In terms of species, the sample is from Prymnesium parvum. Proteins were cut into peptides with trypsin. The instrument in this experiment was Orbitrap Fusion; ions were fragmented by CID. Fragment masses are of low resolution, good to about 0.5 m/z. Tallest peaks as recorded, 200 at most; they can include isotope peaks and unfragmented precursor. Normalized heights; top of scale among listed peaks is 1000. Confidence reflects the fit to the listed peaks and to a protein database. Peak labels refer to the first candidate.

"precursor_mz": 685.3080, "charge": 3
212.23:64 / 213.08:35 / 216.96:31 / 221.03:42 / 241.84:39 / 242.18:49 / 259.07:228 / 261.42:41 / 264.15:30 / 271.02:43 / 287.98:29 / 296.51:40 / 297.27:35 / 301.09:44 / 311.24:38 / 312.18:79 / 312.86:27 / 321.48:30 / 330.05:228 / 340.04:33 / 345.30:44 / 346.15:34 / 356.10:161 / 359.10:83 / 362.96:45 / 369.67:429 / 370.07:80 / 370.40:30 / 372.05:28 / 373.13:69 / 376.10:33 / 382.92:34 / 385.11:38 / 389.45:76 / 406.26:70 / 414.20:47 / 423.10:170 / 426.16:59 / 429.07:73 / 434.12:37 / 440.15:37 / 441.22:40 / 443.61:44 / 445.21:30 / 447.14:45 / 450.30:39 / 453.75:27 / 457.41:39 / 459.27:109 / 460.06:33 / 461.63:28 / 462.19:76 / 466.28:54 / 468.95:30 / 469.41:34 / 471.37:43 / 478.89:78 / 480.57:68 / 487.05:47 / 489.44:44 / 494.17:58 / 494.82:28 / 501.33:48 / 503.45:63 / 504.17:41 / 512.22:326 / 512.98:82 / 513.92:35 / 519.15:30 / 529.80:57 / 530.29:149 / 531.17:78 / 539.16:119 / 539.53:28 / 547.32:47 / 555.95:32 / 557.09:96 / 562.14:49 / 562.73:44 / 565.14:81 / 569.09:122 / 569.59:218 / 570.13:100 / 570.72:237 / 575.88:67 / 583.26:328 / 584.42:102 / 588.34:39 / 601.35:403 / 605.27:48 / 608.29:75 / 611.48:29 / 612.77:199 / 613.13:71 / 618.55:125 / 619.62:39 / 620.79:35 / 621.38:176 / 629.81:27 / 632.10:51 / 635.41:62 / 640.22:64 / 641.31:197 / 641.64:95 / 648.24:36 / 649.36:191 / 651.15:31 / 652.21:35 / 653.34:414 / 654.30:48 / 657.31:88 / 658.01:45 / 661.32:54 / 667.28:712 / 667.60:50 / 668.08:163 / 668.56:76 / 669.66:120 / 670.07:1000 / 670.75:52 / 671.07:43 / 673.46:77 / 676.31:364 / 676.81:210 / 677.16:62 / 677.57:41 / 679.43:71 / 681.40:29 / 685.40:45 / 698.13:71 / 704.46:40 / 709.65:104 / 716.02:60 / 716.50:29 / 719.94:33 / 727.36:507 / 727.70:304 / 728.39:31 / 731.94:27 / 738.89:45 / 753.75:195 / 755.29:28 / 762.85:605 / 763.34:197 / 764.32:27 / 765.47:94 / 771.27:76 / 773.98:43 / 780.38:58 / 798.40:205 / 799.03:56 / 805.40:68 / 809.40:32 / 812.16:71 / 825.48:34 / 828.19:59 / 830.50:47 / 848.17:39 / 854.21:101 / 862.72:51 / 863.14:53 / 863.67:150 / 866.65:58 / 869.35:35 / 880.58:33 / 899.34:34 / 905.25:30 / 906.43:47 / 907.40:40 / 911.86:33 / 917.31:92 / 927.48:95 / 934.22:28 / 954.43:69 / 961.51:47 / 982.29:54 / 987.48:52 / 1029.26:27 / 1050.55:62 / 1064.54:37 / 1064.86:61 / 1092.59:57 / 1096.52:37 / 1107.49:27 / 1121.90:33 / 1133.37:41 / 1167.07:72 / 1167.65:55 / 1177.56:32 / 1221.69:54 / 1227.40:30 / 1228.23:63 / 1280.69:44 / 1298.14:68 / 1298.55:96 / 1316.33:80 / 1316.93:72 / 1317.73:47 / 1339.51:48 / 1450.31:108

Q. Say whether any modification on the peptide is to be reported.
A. None to report.

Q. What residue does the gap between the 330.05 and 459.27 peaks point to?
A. With a residue mass of 129.04, glutamate (E) matches the gap of 129.22.

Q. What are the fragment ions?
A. 330.05 -> b3 | 359.10 -> y4-NH3 or b7^2 | 369.67 -> y8^2 | 376.10 -> y4 | 459.27 -> b4 | 512.22 -> b5-H2O | 530.29 -> b5 | 569.59 -> y12^2 | 583.26 -> b6-H2O | 601.35 -> b6 | 612.77 -> y13^2 | 641.31 -> y14^2 | 670.07 -> y15^2 | 681.40 -> y7 | 727.36 -> y16^2 | 762.85 -> y17^2 | 798.40 -> y18^2 | 809.40 -> y9 | 917.31 -> b10 | 927.48 -> y20^2 | 1050.55 -> y11 | 1298.55 -> b14-H2O

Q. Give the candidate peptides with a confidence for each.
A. EAEEAADGGSSQLAGPHASGGR
ID confidence: secure

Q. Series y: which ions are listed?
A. y4, y7, y8, y9, y11, y12, y13, y14, y15, y16, y17, y18 and y20.

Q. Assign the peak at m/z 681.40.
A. m/z 681.40 is labelled y7, which refers to the last 7 residues (PHASGGR), charge 1+.

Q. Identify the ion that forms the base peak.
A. The m/z 670.07 peak is y15^2, meaning the last 15 residues (GGSSQLAGPHASGGR), charge 2+.

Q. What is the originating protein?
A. Transcription initiation factor IIE subunit alpha N-terminal domain-containing protein (AB1Y20_005236, A0AB34J5Z7), residues 237 to 258.